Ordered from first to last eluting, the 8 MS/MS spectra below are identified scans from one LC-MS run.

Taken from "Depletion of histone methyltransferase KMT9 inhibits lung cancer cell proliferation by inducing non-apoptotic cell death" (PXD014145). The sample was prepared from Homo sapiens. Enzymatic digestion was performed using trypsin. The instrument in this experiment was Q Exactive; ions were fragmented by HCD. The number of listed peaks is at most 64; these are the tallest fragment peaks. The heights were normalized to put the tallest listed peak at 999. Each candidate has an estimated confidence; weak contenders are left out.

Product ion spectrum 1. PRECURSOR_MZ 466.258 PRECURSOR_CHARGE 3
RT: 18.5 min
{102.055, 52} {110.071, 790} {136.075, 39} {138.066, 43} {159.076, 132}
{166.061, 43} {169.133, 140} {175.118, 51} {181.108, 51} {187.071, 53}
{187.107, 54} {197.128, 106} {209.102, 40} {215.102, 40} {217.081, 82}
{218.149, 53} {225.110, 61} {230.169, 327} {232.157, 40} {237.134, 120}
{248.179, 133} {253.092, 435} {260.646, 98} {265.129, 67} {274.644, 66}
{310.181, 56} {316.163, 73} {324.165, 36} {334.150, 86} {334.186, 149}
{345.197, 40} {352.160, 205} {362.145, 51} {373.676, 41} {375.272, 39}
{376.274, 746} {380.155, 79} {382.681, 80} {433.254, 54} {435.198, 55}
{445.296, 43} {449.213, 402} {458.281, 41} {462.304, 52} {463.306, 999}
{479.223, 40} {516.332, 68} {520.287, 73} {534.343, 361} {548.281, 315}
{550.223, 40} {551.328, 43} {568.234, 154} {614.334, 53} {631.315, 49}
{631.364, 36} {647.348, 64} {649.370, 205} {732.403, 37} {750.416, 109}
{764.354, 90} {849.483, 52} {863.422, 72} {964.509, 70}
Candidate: VPVHDVTDASK(+229.16) (0.99)
PTMs: a TMT 6/10/11-plex tag on K11; Formula: C58[13C]4H102N15[15N]O20; Intensity explained: 77%; Backbone bonds with an ion: 8 of 10; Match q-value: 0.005
Labelled peaks: 463.306 y2 | 110.071 immonium H | 376.274 y1 | 253.092 HD internal | 449.213 PVHD internal | 534.343 y3 | 230.169 cleaved tag | 548.281 b5 | 352.160 VHD internal | 649.370 y4 | 334.186 PVH internal | 169.133 a2 | 159.076 AS internal | 237.134 VH internal | 750.416 y5 | 197.128 b2 | 217.081 TD internal | 520.287 a5 | 863.422 b8 | 964.509 y7 | 516.332 y3-H2O | 274.644 b5(2+) | 647.348 b6 | 187.107 DV-CO internal | 433.254 b4 | 187.071 DA internal | 849.483 y6 | 445.296 y2-H2O | 232.157 y2(2+) | 215.102 DV internal | 732.403 y5-H2O | 631.364 y4-H2O

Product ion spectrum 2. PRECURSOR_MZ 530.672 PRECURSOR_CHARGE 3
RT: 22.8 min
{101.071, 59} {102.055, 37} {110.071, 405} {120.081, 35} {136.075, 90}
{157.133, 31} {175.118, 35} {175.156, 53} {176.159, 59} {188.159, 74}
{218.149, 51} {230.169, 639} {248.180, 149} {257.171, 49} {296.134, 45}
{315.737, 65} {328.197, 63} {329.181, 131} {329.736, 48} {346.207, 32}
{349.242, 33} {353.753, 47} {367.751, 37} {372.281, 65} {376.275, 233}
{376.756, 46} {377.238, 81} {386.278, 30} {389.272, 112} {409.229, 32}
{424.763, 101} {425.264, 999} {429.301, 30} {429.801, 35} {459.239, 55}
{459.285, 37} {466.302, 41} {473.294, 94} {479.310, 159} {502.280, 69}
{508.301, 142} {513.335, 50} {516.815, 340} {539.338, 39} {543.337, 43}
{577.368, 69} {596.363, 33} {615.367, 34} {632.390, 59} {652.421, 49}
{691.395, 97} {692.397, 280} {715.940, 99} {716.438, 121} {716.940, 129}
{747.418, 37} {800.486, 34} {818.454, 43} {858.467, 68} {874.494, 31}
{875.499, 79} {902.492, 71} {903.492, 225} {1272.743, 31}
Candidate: (+229.16)-K(+229.16)ALADQQK(+229.16) with an M+1 precursor (0.90)
PTMs: a TMT 6/10/11-plex tag on the N-terminus, a TMT 6/10/11-plex tag on K1 and a TMT 6/10/11-plex tag on K8; Formula: C62[13C]12H128N15[15N]3O19; Intensity explained: 21%; Backbone bonds with an ion: 6 of 7; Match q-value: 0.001
Labelled peaks: 230.169 cleaved tag | 376.275 y1 | 479.310 b5(2+) | 632.390 y3 | 101.071 immonium Q | 329.736 b2(2+) | 818.454 y5 | 543.337 b6(2+) | 747.418 y4 | 615.367 y3-NH3 | 386.278 b3(2+)

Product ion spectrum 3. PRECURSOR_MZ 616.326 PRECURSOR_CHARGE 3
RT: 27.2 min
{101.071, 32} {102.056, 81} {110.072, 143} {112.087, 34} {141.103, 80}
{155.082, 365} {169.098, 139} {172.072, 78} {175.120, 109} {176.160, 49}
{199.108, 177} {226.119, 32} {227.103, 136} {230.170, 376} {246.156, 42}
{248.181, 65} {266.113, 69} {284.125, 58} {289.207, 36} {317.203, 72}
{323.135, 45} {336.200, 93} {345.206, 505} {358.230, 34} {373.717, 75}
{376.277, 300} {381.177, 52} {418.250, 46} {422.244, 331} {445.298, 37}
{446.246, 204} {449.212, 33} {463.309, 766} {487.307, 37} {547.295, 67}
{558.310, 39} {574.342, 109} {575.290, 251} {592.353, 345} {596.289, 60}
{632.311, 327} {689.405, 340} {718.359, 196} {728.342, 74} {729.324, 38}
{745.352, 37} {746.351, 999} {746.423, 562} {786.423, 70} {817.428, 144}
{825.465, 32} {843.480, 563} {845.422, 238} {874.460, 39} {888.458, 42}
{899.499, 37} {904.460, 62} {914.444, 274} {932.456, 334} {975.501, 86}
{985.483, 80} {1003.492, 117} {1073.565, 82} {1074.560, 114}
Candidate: (+229.16)-SEEGNVSAPGPESK(+229.16) with an M+1 precursor (0.99)
PTMs: a TMT 6/10/11-plex tag on the N-terminus and a TMT 6/10/11-plex tag on K14; Formula: C72[13C]8H130N18[15N]2O29; Intensity explained: 89%; Backbone bonds with an ion: 13 of 13; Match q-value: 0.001
Labelled peaks: 746.351 b5 | 463.309 y2 | 843.480 y6 | 746.423 y5 | 345.206 y4(2+) | 230.170 cleaved tag | 155.082 PG internal | 592.353 y3 | 689.405 y4 | 932.456 b7 | 422.244 y6(2+) | 632.311 b4 | 376.277 y1 | 914.444 b7-H2O | 575.290 b3 | 845.422 b6 | 446.246 b2 | 718.359 a5 | 199.108 PE-CO internal | 817.428 a6 | 169.098 AP internal | 227.103 PE internal | 1003.492 b8 | 574.342 y3-H2O | 336.200 y4-H2O(2+) | 975.501 a8 | 102.056 immonium E | 141.103 AP-CO internal | 985.483 b8-H2O | 172.072 GN internal | 373.717 y5(2+) | 728.342 b5-H2O | 317.203 b1 | 266.113 GPE-H2O internal | 547.295 a3 | 904.460 a7 | 284.125 GPE internal | 381.177 PGPE internal | 418.250 a2 | 729.324 b5-NH3 | 445.298 y2-H2O | 289.207 a1 | 226.119 APG internal | 825.465 y6-H2O

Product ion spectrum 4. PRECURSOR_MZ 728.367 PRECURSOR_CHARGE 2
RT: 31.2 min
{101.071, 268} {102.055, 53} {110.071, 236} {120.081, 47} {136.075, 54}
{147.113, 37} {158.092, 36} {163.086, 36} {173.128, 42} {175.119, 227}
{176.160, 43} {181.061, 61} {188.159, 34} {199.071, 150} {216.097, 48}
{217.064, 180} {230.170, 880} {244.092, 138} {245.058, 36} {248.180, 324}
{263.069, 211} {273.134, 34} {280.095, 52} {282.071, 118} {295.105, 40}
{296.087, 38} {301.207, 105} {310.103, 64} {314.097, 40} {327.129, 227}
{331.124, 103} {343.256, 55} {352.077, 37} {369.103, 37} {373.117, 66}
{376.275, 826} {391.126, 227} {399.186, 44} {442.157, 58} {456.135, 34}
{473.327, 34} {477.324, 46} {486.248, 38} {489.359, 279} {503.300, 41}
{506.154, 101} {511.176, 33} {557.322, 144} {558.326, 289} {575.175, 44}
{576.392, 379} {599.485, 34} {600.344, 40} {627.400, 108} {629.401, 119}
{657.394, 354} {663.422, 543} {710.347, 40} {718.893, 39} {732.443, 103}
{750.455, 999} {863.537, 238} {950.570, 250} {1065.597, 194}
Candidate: M(+15.99)DQDSLSSSLK(+229.16) (0.99)
PTMs: oxidation on M1 and a TMT 6/10/11-plex tag on K11; Formula: C56[13C]4H103N14[15N]O24S; Intensity explained: 65%; Backbone bonds with an ion: 9 of 10; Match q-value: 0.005
Labelled peaks: 750.455 y5 | 230.170 cleaved tag | 376.275 y1 | 663.422 y4 | 576.392 y3 | 489.359 y2 | 101.071 immonium Q | 950.570 y7 | 863.537 y6 | 327.129 b3-CH4SO | 391.126 b3 | 263.069 b2 | 1065.597 y8 | 199.071 b2-CH4SO | 244.092 DQ internal | 732.443 y5-H2O | 331.124 QDS internal | 506.154 b4 | 373.117 b3-H2O | 442.157 b4-CH4SO | 216.097 DQ-CO internal | 575.175 b5-H2O | 245.058 b2-H2O

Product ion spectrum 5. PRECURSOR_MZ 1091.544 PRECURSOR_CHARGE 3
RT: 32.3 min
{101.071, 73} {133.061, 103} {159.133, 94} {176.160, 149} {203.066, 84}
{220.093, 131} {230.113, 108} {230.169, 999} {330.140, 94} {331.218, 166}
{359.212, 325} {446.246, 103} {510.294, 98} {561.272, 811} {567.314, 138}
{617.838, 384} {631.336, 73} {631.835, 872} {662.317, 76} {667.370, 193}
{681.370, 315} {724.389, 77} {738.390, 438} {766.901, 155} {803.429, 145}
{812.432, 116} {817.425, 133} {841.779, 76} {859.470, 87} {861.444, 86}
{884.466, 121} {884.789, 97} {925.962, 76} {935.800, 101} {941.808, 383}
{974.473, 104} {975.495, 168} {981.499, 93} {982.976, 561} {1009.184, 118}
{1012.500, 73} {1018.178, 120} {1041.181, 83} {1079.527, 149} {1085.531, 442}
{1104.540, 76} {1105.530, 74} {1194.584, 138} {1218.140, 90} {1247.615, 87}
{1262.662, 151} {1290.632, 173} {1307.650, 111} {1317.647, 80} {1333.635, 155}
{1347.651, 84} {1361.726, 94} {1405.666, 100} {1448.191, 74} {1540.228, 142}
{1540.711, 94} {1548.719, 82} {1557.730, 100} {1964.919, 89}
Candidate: (+229.16)-ESDTK(+229.16)NEVNGTSEDIK(+229.16)SEGDTQSN with an M+1 precursor (0.99)
PTMs: a TMT 6/10/11-plex tag on the N-terminus, a TMT 6/10/11-plex tag on K5 and a TMT 6/10/11-plex tag on K16; Formula: C124[13C]12H222N33[15N]3O56; Intensity explained: 63%; Backbone bonds with an ion: 16 of 23; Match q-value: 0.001
Labelled peaks: 230.169 cleaved tag | 631.835 b7(2+) | 561.272 b3 | 982.976 b14(2+) | 1085.531 prec-NH3(3+) | 738.390 b9(2+) | 359.212 b1 | 681.370 b8(2+) | 1290.632 y10-NH3 | 331.218 a1 | 766.901 b10(2+) | 1262.662 b7 | 1194.584 y9 | 567.314 b6(2+) | 817.425 b11(2+) | 220.093 y2 | 230.113 TQ internal | 446.246 b2 | 133.061 y1 | 1405.666 y11-NH3 | 510.294 b5(2+) | 330.140 y3-H2O | 1361.726 b8 | 1218.140 b16(2+) | 203.066 y2-NH3 | 1347.651 y21-NH3(2+) | 662.317 b4 | 1448.191 y23-H2O(2+) | 101.071 immonium Q

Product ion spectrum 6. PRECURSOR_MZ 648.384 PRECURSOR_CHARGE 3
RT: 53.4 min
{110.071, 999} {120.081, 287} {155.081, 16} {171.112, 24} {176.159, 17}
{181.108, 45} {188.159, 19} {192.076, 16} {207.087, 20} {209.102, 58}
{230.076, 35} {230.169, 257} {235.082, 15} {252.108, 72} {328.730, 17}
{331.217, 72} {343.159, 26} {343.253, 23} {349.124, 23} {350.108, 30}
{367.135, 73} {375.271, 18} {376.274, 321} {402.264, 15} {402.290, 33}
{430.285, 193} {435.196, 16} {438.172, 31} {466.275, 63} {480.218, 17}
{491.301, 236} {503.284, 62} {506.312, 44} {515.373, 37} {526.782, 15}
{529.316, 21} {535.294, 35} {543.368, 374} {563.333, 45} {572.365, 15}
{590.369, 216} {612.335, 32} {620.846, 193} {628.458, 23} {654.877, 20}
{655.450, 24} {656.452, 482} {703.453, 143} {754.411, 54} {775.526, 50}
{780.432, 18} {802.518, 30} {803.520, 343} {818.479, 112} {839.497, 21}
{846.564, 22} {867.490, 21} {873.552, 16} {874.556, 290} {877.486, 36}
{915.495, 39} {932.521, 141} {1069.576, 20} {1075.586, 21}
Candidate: (+229.16)-TVILFAHNDLVDK(+229.16) (0.99)
PTMs: a TMT 6/10/11-plex tag on the N-terminus and a TMT 6/10/11-plex tag on K13; Formula: C84[13C]8H149N19[15N]2O24; Intensity explained: 89%; Backbone bonds with an ion: 12 of 12; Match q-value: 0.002
Labelled peaks: 110.071 immonium H | 656.452 b4 | 543.368 b3 | 803.520 b5 | 376.274 y1 | 874.556 b6 | 120.081 immonium F | 230.169 cleaved tag | 491.301 y2 | 590.369 y3 | 430.285 b2 | 620.846 b9(2+) | 703.453 y4 | 932.521 y6 | 818.479 y5 | 367.135 HND internal | 331.217 b1 | 252.108 HN internal | 209.102 AH internal | 775.526 a5 | 563.333 b8(2+) | 181.108 AH-CO internal | 506.312 b7(2+) | 915.495 y6-NH3 | 515.373 a3 | 535.294 y7(2+) | 230.076 ND internal | 402.290 a2 | 612.335 b9-NH3(2+) | 438.172 AHND internal | 343.159 NDL internal | 628.458 a4 | 846.564 a6 | 1069.576 y7 | 480.218 HNDL internal | 526.782 y7-NH3(2+)

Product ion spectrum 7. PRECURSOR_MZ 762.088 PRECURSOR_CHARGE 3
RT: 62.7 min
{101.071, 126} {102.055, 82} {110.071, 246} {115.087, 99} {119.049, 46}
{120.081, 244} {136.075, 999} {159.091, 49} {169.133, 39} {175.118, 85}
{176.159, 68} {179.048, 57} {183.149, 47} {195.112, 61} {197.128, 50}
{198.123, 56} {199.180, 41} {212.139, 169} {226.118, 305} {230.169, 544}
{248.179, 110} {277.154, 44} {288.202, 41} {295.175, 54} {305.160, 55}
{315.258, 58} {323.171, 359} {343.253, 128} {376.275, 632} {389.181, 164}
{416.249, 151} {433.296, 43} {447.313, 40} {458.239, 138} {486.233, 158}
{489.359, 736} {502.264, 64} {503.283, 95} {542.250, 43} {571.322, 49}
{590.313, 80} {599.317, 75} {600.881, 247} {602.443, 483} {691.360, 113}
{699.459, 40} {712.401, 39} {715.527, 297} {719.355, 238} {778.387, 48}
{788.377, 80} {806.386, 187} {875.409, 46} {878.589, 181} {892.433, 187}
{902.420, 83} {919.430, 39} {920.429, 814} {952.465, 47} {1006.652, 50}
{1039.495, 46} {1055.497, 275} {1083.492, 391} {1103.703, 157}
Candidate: (+229.16)-WSSESNYPPQYLILK(+229.16) with an M+1 precursor (0.99)
PTMs: a TMT 6/10/11-plex tag on the N-terminus and a TMT 6/10/11-plex tag on K15; Formula: C102[13C]8H165N21[15N]2O29; Intensity explained: 80%; Backbone bonds with an ion: 14 of 14; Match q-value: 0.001
Labelled peaks: 136.075 immonium Y | 920.429 b6 | 489.359 y2 | 376.275 y1 | 230.169 cleaved tag | 602.443 y3 | 1083.492 b7 | 323.171 PPQ internal | 226.118 PQ internal | 715.527 y4 | 1055.497 a7 | 600.881 y8(2+) | 719.355 b4 | 892.433 a6 | 806.386 b5 | 878.589 y5 | 389.181 PQY internal | 486.233 YPPQ internal | 1103.703 y7 | 416.249 b1 | 101.071 immonium Q | 691.360 a4 | 503.283 b2 | 902.420 b6-H2O | 102.055 immonium E | 788.377 b5-H2O | 590.313 b3 | 599.317 PPQYL internal | 502.264 PQYL internal | 195.112 PP internal | 198.123 PQ-CO internal | 1006.652 y6 | 159.091 immonium W | 778.387 a5 | 277.154 YL internal | 712.401 PPQYLI internal

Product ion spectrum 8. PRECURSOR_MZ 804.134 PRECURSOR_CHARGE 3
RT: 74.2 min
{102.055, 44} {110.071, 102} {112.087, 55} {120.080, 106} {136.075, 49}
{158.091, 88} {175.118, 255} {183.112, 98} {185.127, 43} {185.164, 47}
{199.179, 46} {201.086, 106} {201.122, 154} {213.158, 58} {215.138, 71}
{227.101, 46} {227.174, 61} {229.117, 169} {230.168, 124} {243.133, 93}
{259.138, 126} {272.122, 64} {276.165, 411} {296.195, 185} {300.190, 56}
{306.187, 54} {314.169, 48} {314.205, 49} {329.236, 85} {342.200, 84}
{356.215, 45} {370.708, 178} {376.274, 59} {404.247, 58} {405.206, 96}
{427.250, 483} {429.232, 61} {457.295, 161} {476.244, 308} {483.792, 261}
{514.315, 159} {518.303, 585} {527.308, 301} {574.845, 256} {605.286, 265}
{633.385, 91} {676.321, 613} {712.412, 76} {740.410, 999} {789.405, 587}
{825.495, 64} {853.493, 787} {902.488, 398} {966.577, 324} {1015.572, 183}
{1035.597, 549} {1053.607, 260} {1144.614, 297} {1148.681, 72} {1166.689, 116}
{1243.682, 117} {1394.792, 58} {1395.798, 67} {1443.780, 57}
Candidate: (+229.16)-VQGPELISLVELILAEAETR with an M+1 precursor (0.99)
PTMs: a TMT 6/10/11-plex tag on the N-terminus; Formula: C105[13C]4H186N25[15N]O34; Intensity explained: 82%; Backbone bonds with an ion: 18 of 19; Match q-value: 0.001
Labelled peaks: 740.410 b5 | 853.493 b6 | 676.321 y6 | 789.405 y7 | 1035.597 b8-H2O | 427.250 ILAE internal | 276.165 y2 | 902.488 y8 | 966.577 b7 | 476.244 y4 | 1144.614 y10 | 605.286 y5 | 1053.607 b8 | 175.118 y1 | 296.195 LIS-H2O internal | 1015.572 y9 | 229.117 VE internal | 457.295 b2 | 514.315 b3 | 201.122 IS internal | 259.138 y2-NH3 | 230.168 cleaved tag | 1243.682 y11 | 1166.689 b9 | 201.086 AE internal | 183.112 IS-H2O internal | 405.206 y3 | 243.133 EL internal | 158.091 y1-NH3 | 329.236 b1 | 342.200 LVE internal | 712.412 a5 | 1148.681 b9-H2O | 215.138 EL-CO internal | 1395.798 b11+i | 825.495 a6 | 272.122 AEA internal | 429.232 SLVE internal | 227.174 LI internal | 213.158 LV internal | 1394.792 b11 | 300.190 SLV internal | 112.087 immonium R-NH3 | 314.205 LIS internal | 314.169 LAE internal | 185.164 LV-CO internal | 227.101 PE internal | 199.179 LI-CO internal | 356.215 ELI internal | 102.055 immonium E | 185.127 LA internal